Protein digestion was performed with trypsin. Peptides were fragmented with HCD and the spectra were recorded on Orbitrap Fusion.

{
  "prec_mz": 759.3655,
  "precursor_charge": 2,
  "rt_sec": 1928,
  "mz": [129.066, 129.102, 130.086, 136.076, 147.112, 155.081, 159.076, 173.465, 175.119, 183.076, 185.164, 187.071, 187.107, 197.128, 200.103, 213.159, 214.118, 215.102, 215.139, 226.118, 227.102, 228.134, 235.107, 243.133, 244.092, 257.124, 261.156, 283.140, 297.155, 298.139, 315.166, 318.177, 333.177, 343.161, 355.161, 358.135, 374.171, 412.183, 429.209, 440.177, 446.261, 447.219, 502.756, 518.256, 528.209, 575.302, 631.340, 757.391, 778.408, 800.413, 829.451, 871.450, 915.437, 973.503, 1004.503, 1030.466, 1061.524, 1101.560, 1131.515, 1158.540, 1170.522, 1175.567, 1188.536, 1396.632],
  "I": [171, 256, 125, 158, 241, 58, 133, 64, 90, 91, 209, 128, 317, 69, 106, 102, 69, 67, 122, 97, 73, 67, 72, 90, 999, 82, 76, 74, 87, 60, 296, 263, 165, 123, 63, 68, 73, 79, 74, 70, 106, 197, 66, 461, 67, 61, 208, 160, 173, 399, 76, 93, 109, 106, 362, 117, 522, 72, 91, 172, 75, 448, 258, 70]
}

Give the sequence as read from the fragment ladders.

The precursor m/z of 759.3655 at charge 2+ translates to a neutral mass of 1516.716 Da.

The y ions, taken from the C-terminus, build up from water plus a proton (19.018):
y1 147.112: +128.094 = K
y2 261.156: +114.044 = N
y3 318.177: +57.021 = G
y4 447.219: +129.042 = E
y5 518.256: +71.037 = A
y6 631.340: +113.084 = L/I
y7 778.408: +147.068 = F
y9 1004.503: +226.095 = a gap (could be E + P, in either order)
y10 1061.524: +57.021 = G
y11 1175.567: +114.043 = N
Mass difference, last y ion to MH+: 342.16 = a gap (residues unknown)

Series: b; read from: N-terminus; start: a proton (1.007):
b? 129.066: +128.059 = a gap (could be Q, or A + G, in either order)
b? 244.092: +115.026 = D
b? 343.161: +99.069 = V

Result: <128.059>DVNG<226.095>FLAEGNK, incomplete where a mass is shown. Leu and Ile weigh the same, so both are written L.

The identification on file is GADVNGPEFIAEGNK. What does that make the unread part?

128.059 Da is GA, whose residues add up to 128.059.
226.095 Da is PE, whose residues add up to 226.095.
Peptide mass: 1516.716 Da (calculated).

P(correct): 0.99
Ions assigned:
| m/z | ion |
|---|---|
| 129.066 | b2 |
| 129.102 | y1-H2O |
| 130.086 | y1-NH3 |
| 147.112 | y1 |
| 155.081 | internal-GP |
| 159.076 | internal-AD-CO |
| 187.071 | internal-AD |
| 187.107 | internal-DV-CO |
| 214.118 | internal-VN |
| 215.102 | internal-DV |
| 227.102 | internal-PE |
| 244.092 | b3 |
| 261.156 | y2 |
| 315.166 | a4 |
| 318.177 | y3 |
| 343.161 | b4 |
| 374.171 | internal-PEF |
| 429.209 | y4-H2O |
| 440.177 | b5-NH3 |
| 447.219 | y4 |
| 502.756 | y9++ |
| 518.256 | y5 |
| 631.340 | y6 |
| 778.408 | y7 |
| 1004.503 | y9 |
| 1061.524 | y10 |
| 1158.540 | y11-NH3 |
| 1175.567 | y11 |